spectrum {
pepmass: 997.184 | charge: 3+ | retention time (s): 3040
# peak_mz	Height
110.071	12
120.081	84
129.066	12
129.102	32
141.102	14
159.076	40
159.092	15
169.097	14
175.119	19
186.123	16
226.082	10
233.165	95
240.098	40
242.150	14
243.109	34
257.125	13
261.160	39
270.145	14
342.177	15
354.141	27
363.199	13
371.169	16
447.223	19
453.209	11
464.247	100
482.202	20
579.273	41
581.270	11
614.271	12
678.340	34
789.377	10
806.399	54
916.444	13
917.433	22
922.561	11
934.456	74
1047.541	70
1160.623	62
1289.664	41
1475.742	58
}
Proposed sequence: FLE(cam)QQNQVLQTKWELLQQVDTSTR
Estimated probability: 70%
Next best: anything else (prob. 30%)
Identified fragments: F immonium at 120.081 | W immonium at 159.092 | y1 at 175.119 | a2 at 233.165 | int LQ at 242.150 | int QN at 243.109 | int QQ at 257.125 | b2 at 261.160 | int NQV at 342.177 | y3 at 363.199 | int QQN at 371.169 | b3 at 447.223 | y4 at 464.247 | y5 at 579.273 | y6 at 678.340 | y7-NH3 at 789.377 | y7 at 806.399 | y8-H2O at 916.444 | y8-NH3 at 917.433 | y8 at 934.456 | y9 at 1047.541 | y10 at 1160.623 | y11 at 1289.664 | y12 at 1475.742

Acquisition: Taxonomy: Mus musculus. The sample: material: keratinocytes; genotype: Cre-inducible TurboID-MAP3K1 transgenic. The sample was digested using trypsin. Which instrument and fragmentation? Orbitrap Eclipse and HCD.